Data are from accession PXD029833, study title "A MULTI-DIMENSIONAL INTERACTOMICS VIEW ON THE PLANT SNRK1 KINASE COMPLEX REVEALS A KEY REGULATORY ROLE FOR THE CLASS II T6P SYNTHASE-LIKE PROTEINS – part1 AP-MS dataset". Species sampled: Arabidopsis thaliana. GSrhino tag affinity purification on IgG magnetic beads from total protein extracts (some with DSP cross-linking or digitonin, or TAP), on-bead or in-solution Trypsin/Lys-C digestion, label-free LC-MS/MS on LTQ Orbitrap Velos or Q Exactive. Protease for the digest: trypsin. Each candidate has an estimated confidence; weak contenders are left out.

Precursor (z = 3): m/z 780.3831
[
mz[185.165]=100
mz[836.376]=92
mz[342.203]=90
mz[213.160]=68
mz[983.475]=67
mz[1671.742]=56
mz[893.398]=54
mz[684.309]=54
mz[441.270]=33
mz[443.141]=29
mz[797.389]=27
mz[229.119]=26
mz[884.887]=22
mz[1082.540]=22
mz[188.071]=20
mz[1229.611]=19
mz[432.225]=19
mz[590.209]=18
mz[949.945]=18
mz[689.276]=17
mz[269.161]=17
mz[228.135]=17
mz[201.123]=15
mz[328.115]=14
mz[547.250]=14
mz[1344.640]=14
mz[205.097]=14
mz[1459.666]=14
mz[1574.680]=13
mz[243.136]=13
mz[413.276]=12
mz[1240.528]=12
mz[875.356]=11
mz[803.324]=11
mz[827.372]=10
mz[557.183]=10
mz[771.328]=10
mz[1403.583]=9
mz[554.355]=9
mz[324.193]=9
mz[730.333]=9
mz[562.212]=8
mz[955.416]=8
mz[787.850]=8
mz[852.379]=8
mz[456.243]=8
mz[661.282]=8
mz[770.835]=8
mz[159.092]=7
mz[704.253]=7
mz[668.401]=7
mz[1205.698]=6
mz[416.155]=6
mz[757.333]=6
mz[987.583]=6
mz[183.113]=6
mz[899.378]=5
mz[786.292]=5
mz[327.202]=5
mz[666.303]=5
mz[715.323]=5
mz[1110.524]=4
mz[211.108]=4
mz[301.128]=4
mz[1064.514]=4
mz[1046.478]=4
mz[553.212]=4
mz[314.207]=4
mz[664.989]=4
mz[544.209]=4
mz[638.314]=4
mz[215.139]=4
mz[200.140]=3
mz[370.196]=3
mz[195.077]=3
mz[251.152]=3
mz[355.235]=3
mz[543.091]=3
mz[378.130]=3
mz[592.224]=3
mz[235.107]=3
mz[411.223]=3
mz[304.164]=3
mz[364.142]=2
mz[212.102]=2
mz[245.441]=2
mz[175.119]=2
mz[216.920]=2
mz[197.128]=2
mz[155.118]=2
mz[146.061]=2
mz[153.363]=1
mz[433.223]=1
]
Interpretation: VIEVINPDDDFVWIHDYHL
Posterior probability: 99%
Modifications: none | Elemental formula: C110H155N25O32 | Calculated monoisotopic mass: 2338.1270 Da | Mass error: +0.2 ppm | Bonds covered: 16 of 18 | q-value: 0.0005 | Protein match: Probable alpha,alpha-trehalose-phosphate synthase [UDP-forming] 7 (TPS7, Q9LMI0) | Protein's organism: Arabidopsis thaliana | Order not shown by the fragments: V1-I2, H18-L19
Peak annotations: {"269.161": "y2 +HL", "432.225": "y3 +Y", "547.250": "y4 +D", "684.309": "y5 +H", "797.389": "y6 +I", "983.475": "y7 +W", "1082.540": "y8 +V", "1229.611": "y9 +F", "1344.640": "y10 +D", "1459.666": "y11 +D", "730.333": "y11++", "1574.680": "y12 +D", "787.850": "y12++", "1671.742": "y13 +P", "836.376": "y13++", "893.398": "y14++ +N", "949.945": "y15++ +I", "213.160": "b2 +VI", "342.203": "b3 +E", "441.270": "b4 +V", "554.355": "b5 +I", "668.401": "b6 +N", "1110.524": "b10", "251.152": "y2-H2O", "666.303": "y5-H2O", "827.372": "y13-H2O++", "884.887": "y14-NH3++", "324.193": "b3-H2O", "185.165": "a2", "314.207": "a3", "413.276": "a4", "200.140": "internal-IN-CO", "201.123": "internal-EV-CO", "211.108": "internal-EV-H2O", "212.102": "internal-NP", "215.139": "internal-IE-CO", "228.135": "internal-IN", "229.119": "internal-EV", "243.136": "internal-IE", "301.128": "internal-YH", "327.202": "internal-VIN", "328.115": "internal-PDD", "378.130": "internal-DDF", "416.155": "internal-HDY", "433.223": "internal-FVW", "443.141": "internal-PDDD", "456.243": "internal-EVIN", "553.212": "internal-HDYH", "590.209": "internal-PDDDF", "689.276": "internal-PDDDFV", "159.092": "imm. W"}